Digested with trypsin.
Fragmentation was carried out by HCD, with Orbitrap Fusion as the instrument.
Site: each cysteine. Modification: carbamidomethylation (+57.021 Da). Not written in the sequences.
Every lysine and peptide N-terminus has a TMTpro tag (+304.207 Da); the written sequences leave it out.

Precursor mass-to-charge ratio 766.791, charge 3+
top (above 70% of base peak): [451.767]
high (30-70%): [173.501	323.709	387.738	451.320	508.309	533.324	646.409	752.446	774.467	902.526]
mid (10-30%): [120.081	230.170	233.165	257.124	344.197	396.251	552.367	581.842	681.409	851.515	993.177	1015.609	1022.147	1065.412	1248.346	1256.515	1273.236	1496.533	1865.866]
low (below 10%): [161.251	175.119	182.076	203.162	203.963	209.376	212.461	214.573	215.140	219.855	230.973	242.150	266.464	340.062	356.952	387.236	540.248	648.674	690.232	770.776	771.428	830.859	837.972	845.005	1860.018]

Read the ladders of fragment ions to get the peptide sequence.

For precursor m/z 766.791 and charge 3+: neutral mass 2297.351 Da.

y-ion series, C-terminus onward, starting at 19.018 (water plus a proton):
y1 451.320: +432.302 = K(+304.21)
y2 552.367: +101.047 = T
y3 681.409: +129.042 = E
y4 752.446: +71.037 = A
y5 851.515: +99.069 = V
What is left from the last y ion to MH+: 1446.84 = a gap (residues unknown)

b series, N-terminal residue first, counted from a proton (1.007):
b2 533.324: +532.317 = maybe D + L/I, or E + V, or M + P, after taking off the terminal +304.21; order not shown
b3 646.409: +113.085 = L/I
b4 774.467: +128.058 = Q
b5 902.526: +128.059 = Q
b6 1015.609: +113.083 = L/I

From b 1015.609, y 851.515 and the neutral mass: 432.24 = a gap (residues unknown)

Sequence with mass gaps: {532.317}LQQL{432.24}VAETK. Any L could be I.

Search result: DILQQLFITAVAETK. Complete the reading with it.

532.317 = [+304.2071]-DI (calculated 532.318)
432.24 = FITA (calculated 432.237)
Peptide mass: 2297.349 Da (calculated).

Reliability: 0.99
Marked peaks:
m/z 902.53: b5
m/z 774.47: b4
m/z 451.32: y1
m/z 646.41: b3
m/z 752.45: y4
m/z 533.32: b2
m/z 681.41: y3
m/z 1015.61: b6
m/z 552.37: y2
m/z 851.52: y5
m/z 120.08: imm. F
m/z 242.15: internal AVA